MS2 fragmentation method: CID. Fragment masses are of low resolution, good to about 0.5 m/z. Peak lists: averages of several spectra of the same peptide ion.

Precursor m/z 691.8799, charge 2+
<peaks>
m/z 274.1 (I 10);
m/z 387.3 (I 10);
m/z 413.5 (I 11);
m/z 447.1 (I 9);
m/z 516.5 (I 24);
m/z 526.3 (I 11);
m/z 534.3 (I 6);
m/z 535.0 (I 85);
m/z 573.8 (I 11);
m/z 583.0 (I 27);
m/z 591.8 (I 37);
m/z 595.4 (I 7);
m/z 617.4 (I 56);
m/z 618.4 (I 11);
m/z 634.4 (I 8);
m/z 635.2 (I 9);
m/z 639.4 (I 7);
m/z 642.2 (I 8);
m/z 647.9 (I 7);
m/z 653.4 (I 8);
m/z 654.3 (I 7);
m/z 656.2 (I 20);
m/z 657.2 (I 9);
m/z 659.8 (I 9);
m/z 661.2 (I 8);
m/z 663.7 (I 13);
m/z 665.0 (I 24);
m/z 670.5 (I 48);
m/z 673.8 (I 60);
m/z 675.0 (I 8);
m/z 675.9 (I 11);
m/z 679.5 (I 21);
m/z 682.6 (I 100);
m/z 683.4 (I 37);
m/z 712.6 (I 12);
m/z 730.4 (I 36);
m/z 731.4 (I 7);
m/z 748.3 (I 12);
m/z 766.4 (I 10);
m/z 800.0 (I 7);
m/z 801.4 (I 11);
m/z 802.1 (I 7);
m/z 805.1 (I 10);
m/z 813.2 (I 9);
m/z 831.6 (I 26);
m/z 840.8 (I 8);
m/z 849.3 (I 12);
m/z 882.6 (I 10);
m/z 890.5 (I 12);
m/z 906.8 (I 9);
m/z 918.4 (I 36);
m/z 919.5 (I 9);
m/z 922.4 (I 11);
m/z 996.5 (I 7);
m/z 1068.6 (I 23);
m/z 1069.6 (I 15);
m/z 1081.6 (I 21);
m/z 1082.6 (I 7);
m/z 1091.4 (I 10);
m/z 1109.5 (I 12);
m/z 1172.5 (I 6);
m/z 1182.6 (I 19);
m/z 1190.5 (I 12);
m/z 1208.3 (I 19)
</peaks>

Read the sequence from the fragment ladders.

Neutral mass 1381.745 Da (precursor m/z 691.8799, 2+).

y ladder (C-terminus first), start = water + proton (19.018):
y 387.3: +368.3 = a gap of unknown composition
y 516.5: +129.2 = E
y 617.4: +100.9 = T
y 730.4: +113.0 = L/I
y 831.6: +101.2 = T
y 918.4: +86.8 = S
y 1081.6: +163.2 = Y
y 1182.6: +101.0 = T
Intact peptide (MH+) less the final y ion: 200.2 = a mass that would fit A + E, or C + P, or L/I + S, or T + V

b series | from N-terminus | start H+ (1.007):
b 653.4: +652.4 = a gap of unknown composition
b 766.4: +113.0 = L/I
b 996.5: +230.1 = a mass that would fit D + D, or E + T, or M + V
b 1109.5: +113.0 = L/I
From the last b ion to the whole peptide (MH+ - H2O): 255.2 = a mass that would fit R + V

From these steps alone: <gap 200.2>TYSTLTEL<gap 255.2>. L stands for leucine or isoleucine, which have the same mass.

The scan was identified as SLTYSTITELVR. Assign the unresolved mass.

200.2 Da is SL, whose residues add up to 200.116.
255.2 Da is VR, whose residues add up to 255.170.
Its calculated mass is 1381.745 Da, and the precursor gives 1381.745.

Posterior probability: 0.99
Annotated peaks: 274.1 -> y2 or a3; 387.3 -> y3; 447.1 -> b4-18; 516.5 -> y4; 534.3 -> b5-18; 591.8 -> y10^2; 617.4 -> y5; 618.4 -> y5 iso1; 635.2 -> b6-18; 639.4 -> y11-18^2; 653.4 -> b6; 682.6 -> p-18^2; 730.4 -> y6; 731.4 -> y6 iso1; 748.3 -> b7-18; 766.4 -> b7; 831.6 -> y7; 849.3 -> b8-18; 918.4 -> y8; 919.5 -> y8 iso1; 996.5 -> b9; 1081.6 -> y9; 1082.6 -> y9 iso1; 1109.5 -> b10; 1182.6 -> y10; 1190.5 -> b11-18